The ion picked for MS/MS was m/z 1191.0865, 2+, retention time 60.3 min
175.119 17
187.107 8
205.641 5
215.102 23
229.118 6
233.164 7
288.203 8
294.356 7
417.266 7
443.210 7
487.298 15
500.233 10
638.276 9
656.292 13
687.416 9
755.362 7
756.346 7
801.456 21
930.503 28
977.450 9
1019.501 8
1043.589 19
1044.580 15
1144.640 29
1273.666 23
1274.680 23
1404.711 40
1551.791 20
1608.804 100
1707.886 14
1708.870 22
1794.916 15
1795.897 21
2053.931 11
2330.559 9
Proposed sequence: DVLDGSSVGFMETLENSLAQLR 99%
Formula: C101H165N27O37S
Precursor mass error: +0.2 ppm
Explained intensity: 79%
Backbone bonds with an ion: 17 of 21
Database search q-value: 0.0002
Precursor neutral mass: 2380.158 Da
Assignments: y1 175.119 | a2 187.107 | b2 215.102 | internal LD 229.118 | y2 288.203 | b4 443.210 | y4 487.298 | b5 500.233 | b7-H2O 656.292 | y6 687.416 | b8-H2O 755.362 | y7 801.456 | y8 930.503 | b10 977.450 | y9 1043.589 | y10 1144.640 | y11 1273.666 | y11 13C 1274.680 | y12 1404.711 | y13 1551.791 | y14 1608.804 | y15 1707.886 | y16 1794.916

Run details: Material from Nicotiana benthamiana was analysed. The sample: material: leaf; treatment: biotin labelling; time: 30 min; extract: streptavidin enrichment of biotinylated proteins. For digestion, trypsin was used. Spectra were recorded on Q Exactive using HCD fragmentation.